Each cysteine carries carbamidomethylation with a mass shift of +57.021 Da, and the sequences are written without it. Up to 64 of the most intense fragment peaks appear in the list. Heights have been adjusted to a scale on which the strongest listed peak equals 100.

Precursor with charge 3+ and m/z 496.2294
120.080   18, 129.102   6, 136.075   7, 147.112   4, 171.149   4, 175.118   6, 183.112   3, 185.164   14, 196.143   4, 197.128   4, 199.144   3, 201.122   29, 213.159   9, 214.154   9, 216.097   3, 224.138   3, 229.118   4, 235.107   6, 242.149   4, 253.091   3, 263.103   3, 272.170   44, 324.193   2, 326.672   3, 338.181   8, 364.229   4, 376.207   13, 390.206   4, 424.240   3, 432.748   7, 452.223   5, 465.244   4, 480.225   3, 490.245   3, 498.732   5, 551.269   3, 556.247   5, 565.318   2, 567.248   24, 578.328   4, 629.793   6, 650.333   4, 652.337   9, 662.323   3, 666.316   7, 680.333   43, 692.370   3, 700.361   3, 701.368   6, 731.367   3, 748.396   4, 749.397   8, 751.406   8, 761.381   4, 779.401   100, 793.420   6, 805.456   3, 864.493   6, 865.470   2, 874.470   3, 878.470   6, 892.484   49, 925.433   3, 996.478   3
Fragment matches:
ion	m/z
y(1) +K	147.112
y(7)	925.433
y(8) +A	996.478
y(8)++	498.732
y(9)++ +D	556.247
y(10)++ +F	629.793
b(2) +DL	229.118
y(1)-H2O	129.102
a(2)	201.122
imm(F)	120.080
imm(Y)	136.075
Likeliest peptide: DLFDADNEKYEK
Confidence in the match: 90%
Mods: none; Formula: C65H95N15O25; Bond coverage: 5 of 11; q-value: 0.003; From protein: DnaJ homolog subfamily C member 2 (dnj-11, Q94216); Location: 73-84; Taxon: Caenorhabditis elegans

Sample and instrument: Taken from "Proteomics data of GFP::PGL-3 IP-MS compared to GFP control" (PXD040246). The sample comes from Caenorhabditis elegans. Experimental condition: material: embryos; treatment: heat stress (26 °C); extract: GFP-Trap immunoprecipitation. Protease: trypsin. Spectra were recorded on Orbitrap Exploris 480 using HCD fragmentation.